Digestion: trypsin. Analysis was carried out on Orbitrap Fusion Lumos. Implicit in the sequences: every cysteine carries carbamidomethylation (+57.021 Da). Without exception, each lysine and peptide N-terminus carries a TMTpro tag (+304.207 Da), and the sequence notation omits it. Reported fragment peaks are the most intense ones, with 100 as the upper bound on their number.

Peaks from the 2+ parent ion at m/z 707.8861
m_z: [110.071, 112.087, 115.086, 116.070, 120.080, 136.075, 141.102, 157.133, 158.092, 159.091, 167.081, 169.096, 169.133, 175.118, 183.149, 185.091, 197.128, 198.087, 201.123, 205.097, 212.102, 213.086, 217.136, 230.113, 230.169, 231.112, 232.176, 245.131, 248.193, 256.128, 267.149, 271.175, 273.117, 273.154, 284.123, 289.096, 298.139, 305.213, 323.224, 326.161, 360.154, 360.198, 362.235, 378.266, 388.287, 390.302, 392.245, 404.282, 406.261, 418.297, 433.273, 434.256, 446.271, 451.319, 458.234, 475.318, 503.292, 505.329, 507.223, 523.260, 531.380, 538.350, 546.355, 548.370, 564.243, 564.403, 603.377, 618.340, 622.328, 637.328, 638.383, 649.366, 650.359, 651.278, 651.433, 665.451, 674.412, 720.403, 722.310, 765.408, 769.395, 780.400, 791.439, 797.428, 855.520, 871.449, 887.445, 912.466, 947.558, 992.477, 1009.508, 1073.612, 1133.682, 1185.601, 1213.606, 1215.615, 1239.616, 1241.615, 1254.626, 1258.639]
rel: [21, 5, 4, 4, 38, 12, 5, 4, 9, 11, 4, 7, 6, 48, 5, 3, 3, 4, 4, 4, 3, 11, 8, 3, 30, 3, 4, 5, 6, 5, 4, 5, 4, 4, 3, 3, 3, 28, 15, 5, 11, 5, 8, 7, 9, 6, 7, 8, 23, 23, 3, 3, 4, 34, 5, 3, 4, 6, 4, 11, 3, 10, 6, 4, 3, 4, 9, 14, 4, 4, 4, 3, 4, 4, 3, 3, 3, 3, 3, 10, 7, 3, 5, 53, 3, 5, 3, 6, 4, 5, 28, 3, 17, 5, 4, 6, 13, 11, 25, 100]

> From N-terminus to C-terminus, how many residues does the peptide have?
Length: 10 residues.

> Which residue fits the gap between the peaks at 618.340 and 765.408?
Spacing 147.068 -> phenylalanine (F), residue mass 147.068.

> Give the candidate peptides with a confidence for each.
  TPDFFGSALR, 0.99

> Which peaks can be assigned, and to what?
112.087 -> imm R-NH3, 120.080 -> imm F, 158.092 -> y1-NH3, 175.118 -> y1, 271.175 -> y2-NH3, 305.213 -> cleaved tag, 360.154 -> int. PDF, 378.266 -> a1, 406.261 -> b1, 446.271 -> y4, 475.318 -> a2, 503.292 -> y5, 507.223 -> int. PDFF, 564.243 -> int. PDFFG, 618.340 -> b3, 650.359 -> y6, 651.278 -> int. PDFFGS, 765.408 -> b4, 780.400 -> y7-NH3, 797.428 -> y7, 992.477 -> y9-NH3, 1009.508 -> y9

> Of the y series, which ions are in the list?
y1, y4, y5, y6, y7 and y9.